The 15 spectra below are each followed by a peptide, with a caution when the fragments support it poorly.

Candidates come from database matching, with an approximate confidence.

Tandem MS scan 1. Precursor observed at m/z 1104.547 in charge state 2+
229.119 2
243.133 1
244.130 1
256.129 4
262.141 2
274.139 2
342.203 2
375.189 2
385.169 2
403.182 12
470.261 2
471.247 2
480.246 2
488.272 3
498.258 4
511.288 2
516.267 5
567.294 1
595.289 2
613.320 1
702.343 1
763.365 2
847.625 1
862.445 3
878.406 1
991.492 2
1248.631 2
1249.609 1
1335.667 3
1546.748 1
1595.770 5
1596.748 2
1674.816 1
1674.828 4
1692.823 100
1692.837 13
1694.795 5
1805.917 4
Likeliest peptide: SSVELPPYSGTVLC[Carbamidomethyl]GTQAVDK
ID confidence: fairly high, 90%
Mods: carbamidomethylation on C14
Backbone bonds with an ion: 9 of 20
What each peak is: [(262.14, "y2"), (878.41, "y8"), (991.49, "y9"), (1248.63, "y12"), (1335.67, "y13"), (1595.77, "y15"), (1692.82, "y16"), (1805.92, "y17"), (274.14, "b3"), (403.18, "b4"), (516.27, "b5"), (613.32, "b6"), (244.13, "y2-H2O"), (1674.82, "y16-H2O"), (256.13, "b3-H2O"), (385.17, "b4-H2O"), (498.26, "b5-H2O"), (375.19, "a4"), (488.27, "a5"), (229.12, "int. VE"), (243.13, "int. EL"), (342.20, "int. VEL")]

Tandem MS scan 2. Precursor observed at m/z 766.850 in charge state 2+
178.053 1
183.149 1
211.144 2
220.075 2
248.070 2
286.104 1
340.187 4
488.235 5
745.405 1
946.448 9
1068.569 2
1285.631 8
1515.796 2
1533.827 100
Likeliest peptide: C[Carbamidomethyl]SPLEPDFVPDEK
ID confidence: fairly high, 90%
Mods: carbamidomethylation on C1
Backbone bonds with an ion: 3 of 12
What each peak is: [(488.24, "y4"), (946.45, "y8"), (1285.63, "y11"), (248.07, "b2"), (220.08, "a2")]

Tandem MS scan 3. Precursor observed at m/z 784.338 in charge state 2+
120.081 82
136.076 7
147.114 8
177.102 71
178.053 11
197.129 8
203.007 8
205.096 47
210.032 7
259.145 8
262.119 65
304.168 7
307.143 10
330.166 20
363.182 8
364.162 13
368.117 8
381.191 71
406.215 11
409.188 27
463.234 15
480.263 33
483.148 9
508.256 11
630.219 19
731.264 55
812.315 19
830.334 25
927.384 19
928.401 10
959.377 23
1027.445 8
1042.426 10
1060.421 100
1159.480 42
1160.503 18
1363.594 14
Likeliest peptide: FGGAFC[Carbamidomethyl]RYADEM[Oxidation]K
ID confidence: medium, 70%
Competing matches: FGGFAC[Carbamidomethyl]RYADEM[Oxidation]K, very low, 20%
What each peak is for the leading candidate: [(147.11, "y1"), (928.40, "y7"), (1363.59, "y11"), (205.10, "b2"), (262.12, "b3"), (177.10, "a2"), (120.08, "imm. F"), (136.08, "imm. Y")]

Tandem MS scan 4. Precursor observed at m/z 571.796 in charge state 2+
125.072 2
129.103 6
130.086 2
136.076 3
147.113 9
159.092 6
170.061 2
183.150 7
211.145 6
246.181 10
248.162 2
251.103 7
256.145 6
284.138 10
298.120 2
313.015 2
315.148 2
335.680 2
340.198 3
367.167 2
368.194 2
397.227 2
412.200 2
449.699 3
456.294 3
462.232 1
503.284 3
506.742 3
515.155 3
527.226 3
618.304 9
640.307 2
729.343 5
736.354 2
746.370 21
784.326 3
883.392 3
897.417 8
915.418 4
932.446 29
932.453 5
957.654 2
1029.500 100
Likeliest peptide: LPWQDQEVK
ID confidence: high, 99%
Mods: none
Backbone bonds with an ion: 7 of 8
What each peak is: [(147.11, "y1"), (246.18, "y2"), (503.28, "y4"), (618.30, "y5"), (746.37, "y6"), (932.45, "y7"), (1029.50, "y8"), (211.15, "b2"), (397.23, "b3"), (640.31, "b5"), (897.42, "b7"), (129.10, "y1-H2O"), (130.09, "y1-NH3"), (729.34, "y6-NH3"), (915.42, "y7-NH3"), (506.74, "y8-NH3^2"), (183.15, "a2"), (256.15, "int. PW-CO"), (284.14, "int. PW"), (412.20, "int. PWQ"), (527.23, "int. PWQD"), (784.33, "int. PWQDQE"), (159.09, "imm. W")]

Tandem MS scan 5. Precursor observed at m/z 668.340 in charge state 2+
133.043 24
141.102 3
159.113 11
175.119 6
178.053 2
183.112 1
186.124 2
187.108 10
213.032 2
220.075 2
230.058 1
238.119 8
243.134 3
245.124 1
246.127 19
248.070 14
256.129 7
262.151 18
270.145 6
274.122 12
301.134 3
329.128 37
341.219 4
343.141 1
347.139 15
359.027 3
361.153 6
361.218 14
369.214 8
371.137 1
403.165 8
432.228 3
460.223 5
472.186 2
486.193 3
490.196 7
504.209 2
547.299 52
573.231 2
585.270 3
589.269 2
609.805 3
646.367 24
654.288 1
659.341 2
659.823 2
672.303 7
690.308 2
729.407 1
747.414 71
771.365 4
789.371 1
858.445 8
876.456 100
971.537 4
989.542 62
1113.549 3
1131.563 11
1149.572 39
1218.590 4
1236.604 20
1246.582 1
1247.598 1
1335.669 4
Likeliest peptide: VSC[Carbamidomethyl]LETVWVSR
ID confidence: high, 99%
Mods: carbamidomethylation on C3
Backbone bonds with an ion: 10 of 10
What each peak is: [(175.12, "y1"), (262.15, "y2"), (361.22, "y3"), (547.30, "y4"), (646.37, "y5"), (747.41, "y6"), (876.46, "y7"), (989.54, "y8"), (1149.57, "y9"), (1236.60, "y10"), (187.11, "b2"), (347.14, "b3"), (460.22, "b4"), (589.27, "b5"), (690.31, "b6"), (245.12, "y2-NH3"), (729.41, "y6-H2O"), (858.45, "y7-H2O"), (971.54, "y8-H2O"), (1131.56, "y9-H2O"), (1218.59, "y10-H2O"), (609.81, "y10-H2O^2"), (329.13, "b3-H2O"), (672.30, "b6-H2O"), (771.37, "b7-H2O"), (159.11, "a2"), (432.23, "a4"), (659.34, "precursor-H2O^2"), (659.82, "precursor-NH3^2"), (1335.67, "precursor"), (220.08, "int. SC[Carbamidomethyl]-CO"), (230.06, "int. SC[Carbamidomethyl]-H2O"), (243.13, "int. LE"), (246.13, "int. C[Carbamidomethyl]L-CO"), (248.07, "int. SC[Carbamidomethyl]"), (274.12, "int. C[Carbamidomethyl]L"), (343.14, "int. SC[Carbamidomethyl]L-H2O"), (361.15, "int. SC[Carbamidomethyl]L"), (403.17, "int. C[Carbamidomethyl]LE"), (490.20, "int. SC[Carbamidomethyl]LE"), (504.21, "int. C[Carbamidomethyl]LET"), (133.04, "imm. C(cam)")]

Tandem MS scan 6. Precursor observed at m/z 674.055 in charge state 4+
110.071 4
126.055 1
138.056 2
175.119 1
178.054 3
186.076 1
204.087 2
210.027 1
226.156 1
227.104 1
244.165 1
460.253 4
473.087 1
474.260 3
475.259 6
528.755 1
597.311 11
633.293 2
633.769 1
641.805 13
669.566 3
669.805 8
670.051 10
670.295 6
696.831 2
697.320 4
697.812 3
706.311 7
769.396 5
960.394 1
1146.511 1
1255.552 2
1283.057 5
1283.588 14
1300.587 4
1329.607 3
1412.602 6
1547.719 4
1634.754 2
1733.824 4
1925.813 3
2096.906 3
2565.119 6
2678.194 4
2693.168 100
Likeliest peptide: KPEC[Carbamidomethyl]GSWDVSHQPETADTAHGVER
ID confidence: fairly high, 90%
Mods: carbamidomethylation on C4
Backbone bonds with an ion: 11 of 23
What each peak is: [(175.12, "y1"), (460.25, "y4"), (597.31, "y5"), (769.40, "y7"), (528.76, "y10^2"), (641.81, "y12^2"), (1547.72, "y14"), (1634.75, "y15"), (1733.82, "y16"), (2565.12, "y23"), (1283.06, "y23^2"), (226.16, "b2"), (960.39, "b8"), (706.31, "b12^2"), (2096.91, "b19"), (633.29, "y12-NH3^2"), (696.83, "y13-H2O^2"), (697.32, "y13-NH3^2"), (633.77, "b11-NH3^2"), (669.81, "precursor-NH3^4"), (110.07, "imm. H"), (670.05, "precursor-NH3^4 iso1")]

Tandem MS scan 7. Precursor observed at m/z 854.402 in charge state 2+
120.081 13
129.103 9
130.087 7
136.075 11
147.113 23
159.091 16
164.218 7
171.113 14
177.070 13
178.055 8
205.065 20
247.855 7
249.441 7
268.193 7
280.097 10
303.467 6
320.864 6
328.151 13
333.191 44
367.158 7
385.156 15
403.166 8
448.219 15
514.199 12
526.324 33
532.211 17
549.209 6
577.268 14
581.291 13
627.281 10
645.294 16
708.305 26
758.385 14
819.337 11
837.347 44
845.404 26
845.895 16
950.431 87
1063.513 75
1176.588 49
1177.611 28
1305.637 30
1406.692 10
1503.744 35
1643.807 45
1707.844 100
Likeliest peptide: M[Oxidation]GPTELLIEMEDWK
ID confidence: high, 99%
Mods: oxidation on M1
Backbone bonds with an ion: 12 of 13
What each peak is: [(147.11, "y1"), (333.19, "y2"), (448.22, "y3"), (577.27, "y4"), (708.31, "y5"), (837.35, "y6"), (950.43, "y7"), (1063.51, "y8"), (1305.64, "y10"), (1406.69, "y11"), (1503.74, "y12"), (205.07, "b2"), (403.17, "b4"), (532.21, "b5"), (645.29, "b6"), (758.39, "b7"), (129.10, "y1-H2O"), (130.09, "y1-NH3"), (819.34, "y6-H2O"), (385.16, "b4-H2O"), (514.20, "b5-H2O"), (581.29, "b6-CH4SO"), (627.28, "b6-H2O"), (177.07, "a2"), (845.40, "precursor-H2O^2"), (845.90, "precursor-NH3^2"), (328.15, "int. PTE"), (159.09, "imm. W")]

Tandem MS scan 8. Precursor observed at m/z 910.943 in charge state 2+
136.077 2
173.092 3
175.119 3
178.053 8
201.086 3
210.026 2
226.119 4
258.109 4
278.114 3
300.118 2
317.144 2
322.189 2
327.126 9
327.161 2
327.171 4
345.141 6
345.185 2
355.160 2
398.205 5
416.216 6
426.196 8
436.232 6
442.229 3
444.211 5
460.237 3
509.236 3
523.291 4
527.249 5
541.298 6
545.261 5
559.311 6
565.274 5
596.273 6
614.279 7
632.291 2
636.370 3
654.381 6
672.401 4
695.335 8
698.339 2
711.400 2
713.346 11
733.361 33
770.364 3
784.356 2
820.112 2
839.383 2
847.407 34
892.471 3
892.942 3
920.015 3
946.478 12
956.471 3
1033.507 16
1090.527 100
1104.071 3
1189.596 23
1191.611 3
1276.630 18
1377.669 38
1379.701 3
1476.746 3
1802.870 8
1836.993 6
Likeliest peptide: LSKDDIDRM[Oxidation]VQEAER
ID confidence: low, 55%
What each peak is: [(175.12, "y1"), (632.29, "y5"), (1377.67, "y11"), (1090.53, "b9"), (1189.60, "b10"), (614.28, "y5-H2O"), (713.35, "y6-H2O"), (509.24, "y8-NH3^2"), (770.36, "b7-NH3")]

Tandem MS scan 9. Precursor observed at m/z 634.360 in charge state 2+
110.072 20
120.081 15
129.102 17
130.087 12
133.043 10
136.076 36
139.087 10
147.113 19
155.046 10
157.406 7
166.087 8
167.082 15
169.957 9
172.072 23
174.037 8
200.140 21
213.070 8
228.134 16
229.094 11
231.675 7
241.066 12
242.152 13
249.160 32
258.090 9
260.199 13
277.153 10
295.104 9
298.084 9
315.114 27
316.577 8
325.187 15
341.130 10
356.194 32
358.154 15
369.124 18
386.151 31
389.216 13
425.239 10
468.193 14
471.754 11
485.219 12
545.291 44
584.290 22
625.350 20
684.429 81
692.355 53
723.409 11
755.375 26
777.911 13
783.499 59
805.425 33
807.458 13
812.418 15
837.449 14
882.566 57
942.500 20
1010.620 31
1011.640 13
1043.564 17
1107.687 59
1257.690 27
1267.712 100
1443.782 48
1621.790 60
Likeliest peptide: C[Carbamidomethyl]PGAVVPVDLLK
ID confidence: high, 99%
Mods: carbamidomethylation on C1
Backbone bonds with an ion: 8 of 11
What each peak is: [(147.11, "y1"), (260.20, "y2"), (684.43, "y6"), (783.50, "y7"), (882.57, "y8"), (1010.62, "y10"), (1107.69, "y11"), (258.09, "b2"), (315.11, "b3"), (386.15, "b4"), (485.22, "b5"), (584.29, "b6"), (129.10, "y1-H2O"), (130.09, "y1-NH3"), (133.04, "a1"), (358.15, "a4"), (625.35, "precursor-H2O^2"), (1267.71, "precursor"), (228.13, "int. GAV"), (325.19, "int. PGAV"), (425.24, "int. PVDL")]

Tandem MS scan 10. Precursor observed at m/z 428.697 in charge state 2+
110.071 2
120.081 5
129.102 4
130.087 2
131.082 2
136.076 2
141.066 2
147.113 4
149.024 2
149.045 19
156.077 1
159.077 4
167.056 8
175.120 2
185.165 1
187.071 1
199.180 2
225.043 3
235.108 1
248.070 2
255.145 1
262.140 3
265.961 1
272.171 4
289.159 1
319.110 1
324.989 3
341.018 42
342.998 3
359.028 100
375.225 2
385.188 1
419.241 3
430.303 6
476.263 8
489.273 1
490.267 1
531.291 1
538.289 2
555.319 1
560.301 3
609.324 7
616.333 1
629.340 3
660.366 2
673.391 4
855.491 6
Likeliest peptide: SC[Carbamidomethyl]AYLDK
ID confidence: fairly high, 90%
Mods: carbamidomethylation on C2
Backbone bonds with an ion: 6 of 6
What each peak is: [(147.11, "y1"), (262.14, "y2"), (375.23, "y3"), (538.29, "y4"), (609.32, "y5"), (385.19, "y6^2"), (248.07, "b2"), (319.11, "b3"), (129.10, "y1-H2O"), (130.09, "y1-NH3"), (136.08, "imm. Y")]

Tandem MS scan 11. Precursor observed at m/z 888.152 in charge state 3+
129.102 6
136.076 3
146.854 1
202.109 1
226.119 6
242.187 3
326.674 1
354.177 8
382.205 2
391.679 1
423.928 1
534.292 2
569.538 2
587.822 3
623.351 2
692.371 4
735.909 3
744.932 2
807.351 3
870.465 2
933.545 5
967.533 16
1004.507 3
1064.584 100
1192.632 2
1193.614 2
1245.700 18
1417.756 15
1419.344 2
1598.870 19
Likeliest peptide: LKPQPLQQPSQPQQPPPTQQAVAR
ID confidence: fairly high, 90%
Mods: none
Backbone bonds with an ion: 6 of 23
What each peak is: [(967.53, "y9"), (1064.58, "y10"), (1192.63, "y11"), (1417.76, "y13"), (242.19, "b2"), (933.55, "b8"), (1245.70, "b11"), (623.35, "b11^2"), (735.91, "b13^2"), (1598.87, "b14"), (587.82, "y11-H2O^2"), (226.12, "int. PQ"), (354.18, "int. QQP"), (692.37, "int. PQPLQQ")]

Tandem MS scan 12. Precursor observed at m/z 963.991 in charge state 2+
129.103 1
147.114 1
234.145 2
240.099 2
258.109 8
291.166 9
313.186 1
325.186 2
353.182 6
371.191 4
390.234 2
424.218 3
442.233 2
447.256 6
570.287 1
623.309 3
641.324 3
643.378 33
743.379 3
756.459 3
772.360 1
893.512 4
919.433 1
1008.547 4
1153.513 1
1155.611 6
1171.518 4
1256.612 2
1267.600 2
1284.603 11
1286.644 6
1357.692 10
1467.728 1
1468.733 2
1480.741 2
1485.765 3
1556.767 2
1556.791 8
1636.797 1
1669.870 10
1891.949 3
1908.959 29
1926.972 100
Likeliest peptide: EQLAQAMFDHIPVGVGSK
ID confidence: high, 99%
Mods: none
Backbone bonds with an ion: 15 of 17
What each peak is: [(147.11, "y1"), (234.15, "y2"), (291.17, "y3"), (390.23, "y4"), (447.26, "y5"), (643.38, "y7"), (756.46, "y8"), (893.51, "y9"), (1008.55, "y10"), (1155.61, "y11"), (1286.64, "y12"), (1357.69, "y13"), (1485.77, "y14"), (743.38, "y14^2"), (1556.79, "y15"), (1669.87, "y16"), (258.11, "b2"), (371.19, "b3"), (442.23, "b4"), (570.29, "b5"), (641.32, "b6"), (772.36, "b7"), (919.43, "b8"), (1171.52, "b10"), (1284.60, "b11"), (1480.74, "b13"), (1636.80, "b15"), (129.10, "y1-H2O"), (1467.73, "y14-H2O"), (1468.73, "y14-NH3"), (240.10, "b2-H2O"), (353.18, "b3-H2O"), (424.22, "b4-H2O"), (623.31, "b6-H2O"), (1153.51, "b10-H2O"), (1256.61, "a11"), (1926.97, "precursor"), (313.19, "int. QLA")]

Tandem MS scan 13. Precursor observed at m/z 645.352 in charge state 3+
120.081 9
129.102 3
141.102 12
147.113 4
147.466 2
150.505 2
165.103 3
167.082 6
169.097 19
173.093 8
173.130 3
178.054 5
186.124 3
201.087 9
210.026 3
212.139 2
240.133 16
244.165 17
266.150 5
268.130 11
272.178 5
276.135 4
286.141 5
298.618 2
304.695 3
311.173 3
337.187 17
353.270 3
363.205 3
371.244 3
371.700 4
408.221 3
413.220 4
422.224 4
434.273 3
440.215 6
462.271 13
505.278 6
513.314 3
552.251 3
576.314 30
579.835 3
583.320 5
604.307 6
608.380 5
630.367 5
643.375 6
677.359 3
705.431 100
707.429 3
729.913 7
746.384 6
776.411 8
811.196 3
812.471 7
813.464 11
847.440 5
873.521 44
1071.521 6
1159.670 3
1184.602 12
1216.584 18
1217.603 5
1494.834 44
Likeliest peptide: AEPAAPPAAPSTPAPPPAVPK
ID confidence: fairly high, 90%
Mods: none
Backbone bonds with an ion: 8 of 20
What each peak is: [(147.11, "y1"), (244.17, "y2"), (608.38, "y6"), (304.70, "y6^2"), (705.43, "y7"), (873.52, "y9"), (579.84, "y12^2"), (1494.83, "y16"), (201.09, "b2"), (440.22, "b5"), (129.10, "y1-H2O"), (173.09, "a2"), (141.10, "int. PA-CO"), (169.10, "int. PA"), (240.13, "int. PAA"), (266.15, "int. APP"), (268.13, "int. PST-H2O"), (286.14, "int. PST"), (337.19, "int. PAAP"), (363.21, "int. PAPP"), (462.27, "int. PPPAV"), (505.28, "int. PAAPPA")]

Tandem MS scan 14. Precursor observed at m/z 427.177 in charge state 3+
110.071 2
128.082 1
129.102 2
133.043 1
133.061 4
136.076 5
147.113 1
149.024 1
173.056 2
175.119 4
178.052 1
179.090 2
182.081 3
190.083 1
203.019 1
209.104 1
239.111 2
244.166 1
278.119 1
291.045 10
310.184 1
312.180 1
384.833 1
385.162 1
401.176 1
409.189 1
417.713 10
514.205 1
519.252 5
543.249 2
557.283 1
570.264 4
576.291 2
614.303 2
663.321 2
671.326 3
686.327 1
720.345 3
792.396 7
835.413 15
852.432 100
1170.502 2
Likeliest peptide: THMSGSC[Carbamidomethyl]TQDR
ID confidence: fairly high, 90%
Mods: carbamidomethylation on C7
Backbone bonds with an ion: 4 of 10
What each peak is: [(175.12, "y1"), (519.25, "y4"), (239.11, "b2"), (514.21, "b5"), (401.18, "y3-NH3"), (110.07, "imm. H"), (133.04, "imm. C(cam)")]

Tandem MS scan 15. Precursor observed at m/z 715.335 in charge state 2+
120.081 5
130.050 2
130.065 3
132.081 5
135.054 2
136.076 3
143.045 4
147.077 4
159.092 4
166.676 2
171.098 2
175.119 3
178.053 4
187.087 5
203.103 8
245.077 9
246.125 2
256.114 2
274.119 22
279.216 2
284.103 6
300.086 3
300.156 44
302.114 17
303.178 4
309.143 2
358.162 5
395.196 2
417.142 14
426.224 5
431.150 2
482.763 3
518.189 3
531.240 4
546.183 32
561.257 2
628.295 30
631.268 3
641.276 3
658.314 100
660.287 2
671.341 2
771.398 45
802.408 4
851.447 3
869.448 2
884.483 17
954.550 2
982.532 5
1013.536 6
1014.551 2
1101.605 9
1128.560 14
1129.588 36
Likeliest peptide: DWDEIIPEEQR
ID confidence: high, 99%
Mods: none
Backbone bonds with an ion: 8 of 10
What each peak is: [(175.12, "y1"), (303.18, "y2"), (561.26, "y4"), (658.31, "y5"), (771.40, "y6"), (884.48, "y7"), (1013.54, "y8"), (1128.56, "y9"), (302.11, "b2"), (417.14, "b3"), (546.18, "b4"), (284.10, "b2-H2O"), (274.12, "a2"), (518.19, "a4"), (245.08, "int. DE"), (358.16, "int. DEI"), (159.09, "imm. W")]

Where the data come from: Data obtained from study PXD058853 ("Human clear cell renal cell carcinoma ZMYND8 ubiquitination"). The material is from Homo sapiens. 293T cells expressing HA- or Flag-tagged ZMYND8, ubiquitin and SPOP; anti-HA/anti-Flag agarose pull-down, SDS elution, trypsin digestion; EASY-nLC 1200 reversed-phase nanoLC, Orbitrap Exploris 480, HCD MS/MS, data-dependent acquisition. The digesting enzyme was trypsin. Fragment peaks have been charge-reduced to 1+ wherever their charge could be determined.